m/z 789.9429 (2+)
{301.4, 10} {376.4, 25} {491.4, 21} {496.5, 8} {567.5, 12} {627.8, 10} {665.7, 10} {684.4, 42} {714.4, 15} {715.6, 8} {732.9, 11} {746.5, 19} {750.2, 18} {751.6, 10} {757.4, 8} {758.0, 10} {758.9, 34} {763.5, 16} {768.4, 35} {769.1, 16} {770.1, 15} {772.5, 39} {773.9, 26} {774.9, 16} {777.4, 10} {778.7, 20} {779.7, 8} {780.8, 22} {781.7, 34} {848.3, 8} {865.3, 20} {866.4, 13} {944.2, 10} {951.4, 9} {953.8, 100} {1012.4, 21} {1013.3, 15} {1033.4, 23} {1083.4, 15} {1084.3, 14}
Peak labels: [(376.4, "y1"), (491.4, "y2"), (750.2, "y4"), (865.3, "y5"), (1012.4, "y6"), (1083.4, "y7"), (684.4, "y10++"), (496.5, "b5"), (567.5, "b6"), (714.4, "b7"), (848.3, "y5-NH3"), (780.8, "precursor-H2O++"), (715.6, "b7 isotope"), (866.4, "y5 isotope"), (1013.3, "y6 isotope")]
Leading candidate: VIIGLAFDC[Carbamidomethyl]VDK[TMT6plex]
Est. probability: 99%
PTMs: carbamidomethylation on C9 and a TMT 6/10/11-plex tag on K12 | Intensity explained: 34% | Backbone bonds with an ion: 7 of 11 | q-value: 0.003 | Stretches of unproven order: V1-I2, I3-L5, C9-V10

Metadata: The sample was sourced from Mus musculus. Lysate methanol-precipitated, dissolved in urea, reduced with TCEP, alkylated with iodoacetamide, biotinylated proteins enriched on streptavidin beads, trypsin digested, TMT labeled and pooled; EASY PepMap RSLC C18 nanoLC on Orbitrap Fusion Tribrid. The protease used was trypsin. Instrument: Orbitrap Fusion, CID. Fragment m/z values are accurate only to about 0.5.